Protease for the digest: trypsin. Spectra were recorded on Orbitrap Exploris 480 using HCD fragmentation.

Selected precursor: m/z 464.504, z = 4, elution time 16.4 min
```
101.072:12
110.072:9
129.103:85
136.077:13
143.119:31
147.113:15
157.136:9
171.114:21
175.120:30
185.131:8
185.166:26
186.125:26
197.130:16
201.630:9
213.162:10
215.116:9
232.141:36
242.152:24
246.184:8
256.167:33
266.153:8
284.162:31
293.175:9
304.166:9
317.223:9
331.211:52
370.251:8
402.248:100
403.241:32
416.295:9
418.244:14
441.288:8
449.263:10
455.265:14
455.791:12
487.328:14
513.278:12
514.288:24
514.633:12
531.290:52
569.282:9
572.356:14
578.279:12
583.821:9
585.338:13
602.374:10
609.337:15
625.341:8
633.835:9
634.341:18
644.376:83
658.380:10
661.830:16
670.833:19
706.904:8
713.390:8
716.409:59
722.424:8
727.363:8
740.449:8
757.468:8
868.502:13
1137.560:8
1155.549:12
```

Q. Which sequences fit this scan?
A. GKPEYVHTLNGSGLAVGR, 0.99

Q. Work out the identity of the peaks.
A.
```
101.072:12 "n/a"
110.072:9 "imm. H"
129.103:85 "n/a"
136.077:13 "imm. Y"
143.119:31 "n/a"
147.113:15 "n/a"
157.136:9 "n/a"
171.114:21 "n/a"
175.120:30 "y1"
185.131:8 "n/a"
185.166:26 "n/a"
186.125:26 "b2"
197.130:16 "n/a"
201.630:9 "y4²⁺"
213.162:10 "n/a"
215.116:9 "y2-NH3"
232.141:36 "y2"
242.152:24 "internal GLA"
246.184:8 "n/a"
256.167:33 "n/a"
266.153:8 "b3-NH3"
284.162:31 "n/a"
293.175:9 "n/a"
304.166:9 "n/a"
317.223:9 "n/a"
331.211:52 "y3"
370.251:8 "n/a"
402.248:100 "y4"
403.241:32 "n/a"
416.295:9 "n/a"
418.244:14 "n/a"
441.288:8 "n/a"
449.263:10 "n/a"
455.265:14 "n/a"
455.791:12 "n/a"
487.328:14 "n/a"
513.278:12 "b9²⁺"
514.288:24 "y11-NH3²⁺"
514.633:12 "n/a"
531.290:52 "n/a"
569.282:9 "n/a"
572.356:14 "y6"
578.279:12 "n/a"
583.821:9 "n/a"
585.338:13 "n/a"
602.374:10 "n/a"
609.337:15 "n/a"
625.341:8 "n/a"
633.835:9 "n/a"
634.341:18 "n/a"
644.376:83 "n/a"
658.380:10 "n/a"
661.830:16 "b13-H2O²⁺"
670.833:19 "b13²⁺"
706.904:8 "n/a"
713.390:8 "y14-H2O²⁺"
716.409:59 "y8"
722.424:8 "n/a"
727.363:8 "n/a"
740.449:8 "n/a"
757.468:8 "n/a"
868.502:13 "n/a"
1137.560:8 "n/a"
1155.549:12 "n/a"
```

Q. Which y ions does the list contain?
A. y1, y2, y3, y4, y6 and y8.

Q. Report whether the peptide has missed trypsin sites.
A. No site was missed.